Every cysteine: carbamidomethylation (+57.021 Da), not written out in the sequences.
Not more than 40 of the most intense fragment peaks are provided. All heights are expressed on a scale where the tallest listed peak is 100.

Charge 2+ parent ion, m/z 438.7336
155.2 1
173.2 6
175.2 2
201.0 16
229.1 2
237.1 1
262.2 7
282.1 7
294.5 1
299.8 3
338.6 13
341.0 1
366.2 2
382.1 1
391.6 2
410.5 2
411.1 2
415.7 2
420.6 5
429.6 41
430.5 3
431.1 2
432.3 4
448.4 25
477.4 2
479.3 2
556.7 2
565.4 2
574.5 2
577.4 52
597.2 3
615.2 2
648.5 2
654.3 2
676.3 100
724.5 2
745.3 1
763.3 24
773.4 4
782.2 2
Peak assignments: 173.2 (a2), 175.2 (y1), 201.0 (b2), 262.2 (y2), 282.1 (b3-H2O), 338.6 (y5²⁺), 448.4 (y3), 577.4 (y4), 676.3 (y5), 763.3 (y6)
ID: LSVEWSR (0.99)
PTMs: none | Molecular formula: C39H61N11O12 | Theoretical neutral mass: 875.4501 Da | Mass error: +2.9 ppm | Explained intensity: 71% | Bonds covered: 6 of 6 | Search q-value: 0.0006 | Taxon: Oryza sativa | Measured neutral mass: 875.453 Da

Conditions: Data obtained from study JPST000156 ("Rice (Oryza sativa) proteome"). Organism(s): Oryza sativa. Experimental condition: material: undifferentiated cultured cells; extract: tryptic digest; fraction: IEF fraction 4. Protease used: trypsin. The spectra were recorded on LTQ Orbitrap. Fragment tolerance: 0.5 m/z.